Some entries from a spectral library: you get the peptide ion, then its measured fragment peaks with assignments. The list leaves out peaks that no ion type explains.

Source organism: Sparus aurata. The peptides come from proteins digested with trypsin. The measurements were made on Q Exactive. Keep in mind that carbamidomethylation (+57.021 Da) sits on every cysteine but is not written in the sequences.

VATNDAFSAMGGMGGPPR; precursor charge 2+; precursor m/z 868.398
143.118: 15% [a2], 171.112: 13% [b2], 301.115: 12% [internal NDA], 331.124: 37% [internal TND], 369.224: 15% [y3],
402.162: 13% [internal ATND], 409.220: 13% [y4-NH3], 483.267: 25% [y5], 671.332: 16% [y7], 728.349: 74% [y8],
859.389: 56% [y9], 930.426: 48% [y10], 1017.459: 100% [y11], 1164.527: 61% [y12], 1235.562: 37% [y13],
1350.587: 16% [y14]
How sure: 99%

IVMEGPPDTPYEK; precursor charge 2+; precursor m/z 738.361
147.112: 25% [y1], 185.164: 94% [a2], 213.159: 65% [b2], 536.272: 33% [y4], 849.390: 31% [y7],
946.447: 54% [y8], 1003.467: 100% [y9]
How sure: 99%

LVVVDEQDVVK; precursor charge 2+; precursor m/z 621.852
86.097: 100% [immonium L/I], 101.071: 9% [immonium Q], 102.055: 12% [immonium E], 129.102: 19% [y1-H2O], 130.086: 9% [y1-NH3],
147.112: 18% [y1], 171.148: 30% [internal VV-CO], 185.164: 99% [a2], 199.143: 12% [internal VV], 213.159: 88% [b2],
244.092: 8% [internal QD], 246.180: 5% [y2], 312.227: 15% [b3], 314.169: 5% [internal VVD], 343.160: 6% [internal QDV],
345.249: 5% [y3], 373.135: 5% [internal DEQ], 460.274: 5% [y4], 488.160: 10% [internal DEQD], 588.334: 5% [y5],
717.375: 10% [y6], 832.401: 40% [y7], 931.469: 29% [y8], 1030.536: 40% [y9]
How sure: 99%